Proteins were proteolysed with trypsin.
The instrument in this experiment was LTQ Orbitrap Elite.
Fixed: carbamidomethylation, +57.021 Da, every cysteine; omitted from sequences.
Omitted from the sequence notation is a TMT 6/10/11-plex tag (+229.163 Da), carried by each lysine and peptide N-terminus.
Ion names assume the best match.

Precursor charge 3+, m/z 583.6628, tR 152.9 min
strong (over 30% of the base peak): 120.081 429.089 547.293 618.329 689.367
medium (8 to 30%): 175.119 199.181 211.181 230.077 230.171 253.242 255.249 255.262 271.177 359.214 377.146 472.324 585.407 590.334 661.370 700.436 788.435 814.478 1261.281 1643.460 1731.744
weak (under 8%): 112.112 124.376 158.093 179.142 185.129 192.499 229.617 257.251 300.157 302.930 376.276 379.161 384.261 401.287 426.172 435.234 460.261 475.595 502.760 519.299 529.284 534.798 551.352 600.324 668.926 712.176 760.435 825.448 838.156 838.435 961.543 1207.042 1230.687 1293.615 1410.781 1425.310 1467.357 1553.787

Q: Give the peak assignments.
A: y1 +R at 175.119 | y3 +LL at 401.287 | y4 +A at 472.324 | y5 +I at 585.407 | y6 +D at 700.436 | y7 +N at 814.478 | y8 +F at 961.543 | b1 +E at 359.214 | b2 +T at 460.261 | b3 +S at 547.293 | b4 +A at 618.329 | b5 +A at 689.367 | b6 +V at 788.435 | y1-NH3 at 158.093 | y2-NH3 at 271.177 | y3-NH3 at 384.261 | b3-H2O at 529.284 | b4-H2O at 600.324 | a3 at 519.299 | a4 at 590.334 | a5 at 661.370 | a6 at 760.435 | IA internal at 185.129 | ND internal at 230.077 | DIA internal at 300.157 | FND internal at 377.146 | Imm-F at 120.081 | tag ion at 230.171

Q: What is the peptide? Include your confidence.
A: ETSAAVFNDIALLR (prob. 0.99)

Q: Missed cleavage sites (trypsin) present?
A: No, none.

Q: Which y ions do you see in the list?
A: y1, y3, y4, y5, y6, y7 and y8.

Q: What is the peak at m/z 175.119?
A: The m/z 175.119 peak is y1, meaning the last residue (R), charge 1+.